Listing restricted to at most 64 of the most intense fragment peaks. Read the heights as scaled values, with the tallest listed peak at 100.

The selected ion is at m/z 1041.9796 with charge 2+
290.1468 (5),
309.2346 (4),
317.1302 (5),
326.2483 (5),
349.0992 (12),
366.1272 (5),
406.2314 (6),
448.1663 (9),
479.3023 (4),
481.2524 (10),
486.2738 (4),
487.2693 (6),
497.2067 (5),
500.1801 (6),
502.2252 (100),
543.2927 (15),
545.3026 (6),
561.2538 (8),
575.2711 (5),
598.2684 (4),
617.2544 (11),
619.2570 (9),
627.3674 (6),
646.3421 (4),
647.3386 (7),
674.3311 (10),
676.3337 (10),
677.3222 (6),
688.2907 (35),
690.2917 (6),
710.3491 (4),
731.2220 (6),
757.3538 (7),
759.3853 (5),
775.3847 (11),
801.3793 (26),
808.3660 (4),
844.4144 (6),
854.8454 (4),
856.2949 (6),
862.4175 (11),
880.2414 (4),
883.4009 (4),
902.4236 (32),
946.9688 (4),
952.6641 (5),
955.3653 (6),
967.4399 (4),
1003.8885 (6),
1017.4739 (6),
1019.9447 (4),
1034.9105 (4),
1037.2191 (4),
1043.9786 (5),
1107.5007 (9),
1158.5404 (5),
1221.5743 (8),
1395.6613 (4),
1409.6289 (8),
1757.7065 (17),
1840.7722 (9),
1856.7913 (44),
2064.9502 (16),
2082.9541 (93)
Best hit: LIVC[Carbamidomethyl]GMTSN[Deamidated]GFTIADPDDR
P(correct): 0.40
Lower-ranked matches: something else (0.60)
Annotated peaks: 290.1468 is y2; 317.1302 is VC[Carbamidomethyl]G internal; 326.2483 is b3; 349.0992 is C[Carbamidomethyl]GM internal; 448.1663 is VC[Carbamidomethyl]GM internal; 486.2738 is b4; 502.2252 is y4; 543.2927 is b5; 617.2544 is y5; 646.3421 is a6; 674.3311 is b6; 688.2907 is y6; 775.3847 is b7; 801.3793 is y7; 844.4144 is b8-H2O; 862.4175 is b8; 902.4236 is y8; 1395.6613 is b13; 1409.6289 is y13; 1757.7065 is y16; 1856.7913 is y17; 2082.9541 is precursor

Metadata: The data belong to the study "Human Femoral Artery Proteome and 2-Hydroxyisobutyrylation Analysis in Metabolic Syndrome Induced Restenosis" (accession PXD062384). This one is from Homo sapiens. Protease: trypsin. Spectra were acquired on timsTOF Pro. Processing: isotope clusters collapsed and converted to charge 1; other peaks left as measured.